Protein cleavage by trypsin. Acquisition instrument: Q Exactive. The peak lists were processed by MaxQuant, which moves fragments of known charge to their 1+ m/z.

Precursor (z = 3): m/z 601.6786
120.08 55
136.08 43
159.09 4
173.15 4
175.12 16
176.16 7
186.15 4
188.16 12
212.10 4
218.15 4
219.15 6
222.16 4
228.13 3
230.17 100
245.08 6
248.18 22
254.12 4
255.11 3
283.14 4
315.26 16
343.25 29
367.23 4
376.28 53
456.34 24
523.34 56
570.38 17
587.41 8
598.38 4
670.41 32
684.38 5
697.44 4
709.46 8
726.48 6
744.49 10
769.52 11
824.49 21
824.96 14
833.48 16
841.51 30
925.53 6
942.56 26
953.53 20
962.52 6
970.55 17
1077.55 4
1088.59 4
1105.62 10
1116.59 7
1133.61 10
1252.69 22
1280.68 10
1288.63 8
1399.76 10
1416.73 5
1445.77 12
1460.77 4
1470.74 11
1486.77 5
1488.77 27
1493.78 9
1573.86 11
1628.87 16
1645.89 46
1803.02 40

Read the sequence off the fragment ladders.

A precursor at m/z 601.6786 with charge 3+ means a neutral mass of 1802.014 Da.

y ions read from the C-terminal end; the starting point is water plus a proton (19.018):
y1 376.28: +357.26 = K(+229.16)
y2 523.34: +147.06 = F
y3 670.41: +147.07 = F
y4 833.48: +163.07 = Y
y5 962.52: +129.04 = E
y6 1077.55: +115.03 = D
y(n) 1460.77: +383.22 = a gap, left open
Gap from the last y ion to MH+: 342.25 = L/I with the terminal +229.16

Stepping through the b ions from the N-terminus, beginning from a proton (1.007):
b1 343.25: +342.24 = L/I with the terminal +229.16
b2 456.34: +113.09 = L/I
b3 570.38: +114.04 = N
b4 726.48: +156.10 = R
b5 841.51: +115.03 = D
b6 970.55: +129.04 = E
b7 1133.61: +163.06 = Y
b8 1280.68: +147.07 = F
Delta (MH+ - H2O - last b): 504.33 = a gap that may be F + K(+229.16) (this step gives no order)

The match is the peptide [+229.1629]-LLNRDEYFFK[+229.1629]. Its calculated mass is 1802.013 Da. Telling L from I takes more than these masses.

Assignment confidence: 0.99
Fragment ions: 376.28 = y1; 523.34 = y2; 670.41 = y3; 833.48 = y4; 962.52 = y5; 1077.55 = y6; 1460.77 = y9; 343.25 = b1; 456.34 = b2; 570.38 = b3; 726.48 = b4; 841.51 = b5; 970.55 = b6; 1133.61 = b7; 1280.68 = b8; 709.46 = b4-NH3; 824.49 = b5-NH3; 953.53 = b6-NH3; 1116.59 = b7-NH3; 315.26 = a1; 942.56 = a6; 1105.62 = a7; 1252.69 = a8; 1803.02 = precursor; 228.13 = int LN; 245.08 = int DE; 120.08 = F immonium; 136.08 = Y immonium; 230.17 = whole tag